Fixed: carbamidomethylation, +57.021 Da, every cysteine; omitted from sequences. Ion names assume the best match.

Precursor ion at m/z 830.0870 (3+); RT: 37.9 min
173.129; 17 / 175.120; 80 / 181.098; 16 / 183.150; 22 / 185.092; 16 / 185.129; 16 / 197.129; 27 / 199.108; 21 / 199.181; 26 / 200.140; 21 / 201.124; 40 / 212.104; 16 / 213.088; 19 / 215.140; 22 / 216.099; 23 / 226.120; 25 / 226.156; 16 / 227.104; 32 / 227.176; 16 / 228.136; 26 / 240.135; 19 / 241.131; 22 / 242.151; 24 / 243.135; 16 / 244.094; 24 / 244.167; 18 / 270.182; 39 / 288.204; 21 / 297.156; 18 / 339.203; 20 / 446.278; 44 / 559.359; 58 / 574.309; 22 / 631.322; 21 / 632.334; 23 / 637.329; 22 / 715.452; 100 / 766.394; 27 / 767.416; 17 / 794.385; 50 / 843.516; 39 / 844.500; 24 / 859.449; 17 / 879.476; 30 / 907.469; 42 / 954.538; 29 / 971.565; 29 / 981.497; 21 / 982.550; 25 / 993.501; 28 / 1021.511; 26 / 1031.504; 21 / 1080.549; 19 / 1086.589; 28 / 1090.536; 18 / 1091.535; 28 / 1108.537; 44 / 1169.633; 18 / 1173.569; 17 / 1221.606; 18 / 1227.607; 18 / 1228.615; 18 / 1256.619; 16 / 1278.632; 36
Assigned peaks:
175.120: y1
241.131: b2-NH3
270.182: internal-GVI
288.204: y2
446.278: y4
559.359: y5
631.322: b5
715.452: y7
766.394: a6
794.385: b6
843.516: y8
879.476: a7
907.469: b7
954.538: y9-NH3
971.565: y9
1021.511: b8
1080.549: a9
1086.589: y10
1090.536: b9-H2O
1108.537: b9
1169.633: y11-CH4SO
Best hit: TRPEFYLNSFM[+15.9949]DQQGVISAIR, probability 99%
Chemical formula: C110H170N30O34S
Explained intensity: 46%
Cleavages seen: 13 of 20
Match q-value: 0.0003
Protein match: Collagen type VI alpha 3 chain (COL6A3, A0A286XZP1)
Protein's organism: Cavia porcellus

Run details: Species listed for the study: Rattus norvegicus and Cavia porcellus. Recorded for this sample: run type: fraction series; material: cochlea (whole tissue); health: healthy; extract: SDS-PAGE in-gel trypsin digest; fraction: gel slice 2. The proteins had been digested by trypsin. Run on Q Exactive, fragmented with HCD.